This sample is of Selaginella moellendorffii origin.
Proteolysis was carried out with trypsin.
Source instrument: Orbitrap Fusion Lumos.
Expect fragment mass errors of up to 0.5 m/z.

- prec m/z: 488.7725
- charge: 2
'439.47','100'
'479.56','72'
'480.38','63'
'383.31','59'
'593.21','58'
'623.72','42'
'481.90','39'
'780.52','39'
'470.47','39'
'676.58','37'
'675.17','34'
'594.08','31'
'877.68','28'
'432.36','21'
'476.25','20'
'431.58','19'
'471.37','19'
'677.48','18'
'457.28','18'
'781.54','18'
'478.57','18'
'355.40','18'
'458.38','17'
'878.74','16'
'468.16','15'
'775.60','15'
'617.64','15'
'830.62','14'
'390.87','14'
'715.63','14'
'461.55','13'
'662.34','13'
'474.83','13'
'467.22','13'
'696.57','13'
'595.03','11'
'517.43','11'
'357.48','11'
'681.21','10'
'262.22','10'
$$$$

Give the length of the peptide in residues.
Residue count: 8.

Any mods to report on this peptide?
No, none to report.

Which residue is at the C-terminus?
Lysine, symbol K.

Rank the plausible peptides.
{"VPYLLEDK": "98%"}

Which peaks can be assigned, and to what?
- 262.22: y2+
- 780.52: y6+
- 390.87: y6++
- 877.68: y7+
- 439.47: y7++
- 830.62: b7+
- 479.56: prec-H2O++
- 781.54: y6+ iso1
- 878.74: y7+ iso1

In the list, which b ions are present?
b7.

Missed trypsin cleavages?
No missed cleavages.